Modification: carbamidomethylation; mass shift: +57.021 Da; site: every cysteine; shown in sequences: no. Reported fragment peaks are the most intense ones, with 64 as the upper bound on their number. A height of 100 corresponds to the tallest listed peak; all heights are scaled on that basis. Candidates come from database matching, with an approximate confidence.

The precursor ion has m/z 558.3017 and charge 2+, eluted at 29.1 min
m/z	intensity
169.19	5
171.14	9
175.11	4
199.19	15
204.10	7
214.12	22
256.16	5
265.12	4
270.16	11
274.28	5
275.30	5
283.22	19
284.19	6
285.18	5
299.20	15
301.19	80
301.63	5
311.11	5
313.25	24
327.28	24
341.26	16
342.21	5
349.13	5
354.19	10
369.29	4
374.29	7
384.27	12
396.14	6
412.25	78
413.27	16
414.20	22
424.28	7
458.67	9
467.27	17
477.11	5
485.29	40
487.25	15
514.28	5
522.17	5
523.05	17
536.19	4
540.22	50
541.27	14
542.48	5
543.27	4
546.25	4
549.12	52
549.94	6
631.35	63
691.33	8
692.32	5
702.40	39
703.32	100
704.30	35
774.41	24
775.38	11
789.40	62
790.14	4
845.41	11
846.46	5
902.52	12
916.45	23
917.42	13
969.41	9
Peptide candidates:
#1 AAALSAPTTGQK	confident
Mods: none
Error: -8.4 ppm
Backbone bonds with an ion: 8 of 11
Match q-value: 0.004
Order not shown by the fragments: P7-G10
Peak assignments: 275.30 is y2 +QK | 631.35 is y6 | 702.40 is y7 +A | 789.40 is y8 +S | 902.52 is y9 +L | 487.25 is y10 2+ +A | 523.05 is y11 2+ +A | 214.12 is b3 +AAA | 327.28 is b4 +L | 414.20 is b5 +S | 485.29 is b6 +A | 969.41 is b11 | 396.14 is b5-H2O | 467.27 is b6-H2O | 299.20 is a4 | 549.12 is p-H2O 2+

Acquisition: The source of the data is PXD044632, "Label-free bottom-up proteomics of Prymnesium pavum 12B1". The sample under study is from Prymnesium parvum. The sample: strain: 12B1; material: lyophilized cell pellet; extract: tryptic peptides (urea/SDS lysate). Peptides were generated by digestion with trypsin. MS instrument: Orbitrap Fusion | fragmentation: CID. Fragment m/z values are accurate only to about 0.5.